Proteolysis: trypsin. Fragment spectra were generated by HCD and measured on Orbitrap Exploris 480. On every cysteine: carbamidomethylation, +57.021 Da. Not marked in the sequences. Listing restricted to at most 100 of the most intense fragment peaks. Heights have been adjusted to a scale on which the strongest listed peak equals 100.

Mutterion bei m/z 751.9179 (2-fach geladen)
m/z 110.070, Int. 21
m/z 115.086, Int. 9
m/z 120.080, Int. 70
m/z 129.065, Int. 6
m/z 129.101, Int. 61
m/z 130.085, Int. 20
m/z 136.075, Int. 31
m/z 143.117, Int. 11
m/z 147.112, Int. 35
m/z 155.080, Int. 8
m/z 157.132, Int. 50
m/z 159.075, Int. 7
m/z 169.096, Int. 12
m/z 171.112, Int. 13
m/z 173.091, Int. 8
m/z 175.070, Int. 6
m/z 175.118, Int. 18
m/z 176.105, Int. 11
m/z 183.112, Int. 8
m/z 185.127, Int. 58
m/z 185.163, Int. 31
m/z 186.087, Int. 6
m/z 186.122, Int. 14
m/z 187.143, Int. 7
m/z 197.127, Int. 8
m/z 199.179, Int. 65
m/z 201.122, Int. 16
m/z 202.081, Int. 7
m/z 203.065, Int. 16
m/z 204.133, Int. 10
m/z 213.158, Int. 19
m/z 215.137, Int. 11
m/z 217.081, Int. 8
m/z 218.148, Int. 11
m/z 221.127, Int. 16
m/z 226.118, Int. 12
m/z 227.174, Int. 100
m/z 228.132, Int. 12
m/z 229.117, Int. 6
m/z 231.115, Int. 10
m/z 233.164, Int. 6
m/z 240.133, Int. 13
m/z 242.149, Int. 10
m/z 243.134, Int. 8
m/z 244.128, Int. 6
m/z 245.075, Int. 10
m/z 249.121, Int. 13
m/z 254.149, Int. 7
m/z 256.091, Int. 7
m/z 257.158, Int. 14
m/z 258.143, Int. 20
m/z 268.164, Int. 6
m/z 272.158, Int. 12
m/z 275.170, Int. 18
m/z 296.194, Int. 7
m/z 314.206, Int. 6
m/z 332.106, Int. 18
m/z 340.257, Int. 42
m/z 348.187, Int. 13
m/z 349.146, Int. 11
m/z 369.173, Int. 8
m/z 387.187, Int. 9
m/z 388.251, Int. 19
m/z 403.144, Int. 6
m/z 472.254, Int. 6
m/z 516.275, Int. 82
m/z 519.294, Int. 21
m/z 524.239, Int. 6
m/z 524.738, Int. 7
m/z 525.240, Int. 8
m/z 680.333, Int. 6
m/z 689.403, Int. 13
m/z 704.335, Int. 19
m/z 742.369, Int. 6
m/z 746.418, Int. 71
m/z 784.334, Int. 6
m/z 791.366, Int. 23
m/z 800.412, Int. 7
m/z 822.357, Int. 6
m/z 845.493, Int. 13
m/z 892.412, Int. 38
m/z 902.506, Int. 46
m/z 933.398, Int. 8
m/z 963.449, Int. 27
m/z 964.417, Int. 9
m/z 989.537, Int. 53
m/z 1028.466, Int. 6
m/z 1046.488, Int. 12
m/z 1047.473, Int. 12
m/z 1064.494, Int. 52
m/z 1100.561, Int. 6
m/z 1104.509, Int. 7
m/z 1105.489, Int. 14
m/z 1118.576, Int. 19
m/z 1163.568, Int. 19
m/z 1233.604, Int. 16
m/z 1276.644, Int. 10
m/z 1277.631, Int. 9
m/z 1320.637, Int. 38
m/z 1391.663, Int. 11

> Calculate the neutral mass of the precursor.
1501.821 Da, calculated as (m/z − 1.00728) × 2.

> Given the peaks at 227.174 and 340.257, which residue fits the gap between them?
The separation is 113.083, consistent with leucine or isoleucine (L/I) at residue mass 113.084.

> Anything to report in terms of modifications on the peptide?
None.

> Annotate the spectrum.
y1 at 147.112, y2 at 204.133, y4 at 348.187, y6 at 516.275, y8 at 704.335, y9 at 791.366, y10 at 892.412, y11 at 963.449, y12 at 1064.494, y13 at 1163.568, y14 at 1276.644, b2 at 227.174, b3 at 340.257, y1-H2O at 129.101, y1-NH3 at 130.085, y2-H2O at 186.122, y12-H2O at 1046.488, y12-NH3 at 1047.473, y12-NH3(2+) at 524.239, a2 at 199.179, internal GSG at 202.081, internal PAG at 226.118, internal VTA-H2O at 254.149, internal VTA at 272.158, internal LVT-H2O at 296.194, internal LVT at 314.206, y12-NH3(2+) isotope at 524.738, y12-NH3(2+) 2nd isotope at 525.240

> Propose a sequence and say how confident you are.
LILVTATSGMPAGSGK [near certain]

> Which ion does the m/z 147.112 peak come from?
Ion y1 is the peak at m/z 147.112: the last residue (K), charge 1+.

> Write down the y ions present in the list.
y1, y2, y4, y6, y8, y9, y10, y11, y12, y13 and y14.